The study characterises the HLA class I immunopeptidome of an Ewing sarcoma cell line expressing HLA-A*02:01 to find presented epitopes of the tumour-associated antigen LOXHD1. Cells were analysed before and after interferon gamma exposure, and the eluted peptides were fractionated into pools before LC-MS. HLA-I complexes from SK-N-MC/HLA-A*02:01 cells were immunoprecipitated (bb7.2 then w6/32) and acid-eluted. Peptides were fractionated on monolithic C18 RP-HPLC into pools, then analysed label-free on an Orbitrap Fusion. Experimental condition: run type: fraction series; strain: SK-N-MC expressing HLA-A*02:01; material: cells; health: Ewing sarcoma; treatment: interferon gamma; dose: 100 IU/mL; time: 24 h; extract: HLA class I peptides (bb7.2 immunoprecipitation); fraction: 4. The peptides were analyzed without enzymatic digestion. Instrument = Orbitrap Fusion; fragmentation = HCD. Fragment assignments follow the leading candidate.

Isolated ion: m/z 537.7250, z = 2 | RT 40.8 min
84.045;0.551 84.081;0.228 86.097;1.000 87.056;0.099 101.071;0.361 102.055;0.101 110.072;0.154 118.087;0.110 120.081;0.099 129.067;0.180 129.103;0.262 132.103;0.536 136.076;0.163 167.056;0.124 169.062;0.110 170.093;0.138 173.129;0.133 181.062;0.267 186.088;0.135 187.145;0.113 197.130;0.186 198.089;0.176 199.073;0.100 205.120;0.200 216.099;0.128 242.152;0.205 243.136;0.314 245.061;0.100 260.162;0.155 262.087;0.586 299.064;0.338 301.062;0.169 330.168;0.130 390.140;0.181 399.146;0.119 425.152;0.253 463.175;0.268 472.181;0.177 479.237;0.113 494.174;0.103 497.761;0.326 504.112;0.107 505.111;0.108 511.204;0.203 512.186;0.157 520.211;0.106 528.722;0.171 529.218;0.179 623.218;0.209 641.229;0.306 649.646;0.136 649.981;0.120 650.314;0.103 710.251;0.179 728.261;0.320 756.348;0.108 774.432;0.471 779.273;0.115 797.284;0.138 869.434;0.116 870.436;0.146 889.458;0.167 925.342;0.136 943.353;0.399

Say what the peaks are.
* 84.045 = immonium E-H2O
* 86.097 = immonium L/I
* 87.056 = a1+
* 101.071 = immonium Q
* 102.055 = immonium E
* 132.103 = y1+
* 136.076 = immonium Y
* 198.089 = b2-CH4SO+
* 216.099 = internal SQ
* 242.152 = y2-H2O+
* 243.136 = y2-NH3+
* 245.061 = b2-NH3+
* 260.162 = y2+
* 262.087 = b2+
* 330.168 = y3-NH3+
* 425.152 = b3+
* 494.174 = b4-H2O+
* 512.186 = b4+
* 528.722 = precursor-H2O++
* 529.218 = precursor-NH3++
* 623.218 = b5-H2O+
* 641.229 = b5+
* 710.251 = b6-H2O+
* 728.261 = b6+
* 797.284 = b7-H2O+
* 925.342 = b8-H2O+
* 943.353 = b8+

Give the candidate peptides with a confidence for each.
NM(+15.99)YSESSQL
Chance of being right: 99%

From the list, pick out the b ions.
b2, b3, b4, b5, b6 and b8.

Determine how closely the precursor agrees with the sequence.
Calc. m/z 537.7240, error +1.8 ppm.

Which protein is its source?
DNA polymerase alpha catalytic subunit (POLA1, P09884), residues 730 to 738.